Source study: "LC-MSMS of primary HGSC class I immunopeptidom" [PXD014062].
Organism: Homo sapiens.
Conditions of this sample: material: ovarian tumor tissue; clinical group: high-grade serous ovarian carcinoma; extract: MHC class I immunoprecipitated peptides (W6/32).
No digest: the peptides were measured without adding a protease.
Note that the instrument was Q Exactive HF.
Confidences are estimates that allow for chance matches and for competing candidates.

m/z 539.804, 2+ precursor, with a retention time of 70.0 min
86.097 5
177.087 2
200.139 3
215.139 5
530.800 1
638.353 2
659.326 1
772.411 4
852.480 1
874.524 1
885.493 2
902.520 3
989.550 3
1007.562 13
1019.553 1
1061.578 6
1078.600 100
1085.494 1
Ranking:
1. RERFSLLSA [90%]
Mods: none
Chemical formula: C47H79N15O14
Intensity explained: 79%
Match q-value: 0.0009
Taxon: Homo sapiens
Neutral mass: 1077.593 Da
Residues whose order the peaks leave open: R1-L7
Labelled peaks: y2 at 177.087 | b7 at 902.520 | b8 at 989.550 | b5-17 at 659.326 | b6-17 at 772.411 | b7-17 at 885.493 | a7 at 874.524 | precursor-18^2 at 530.800 | precursor at 1078.600 | imm(L/I) at 86.097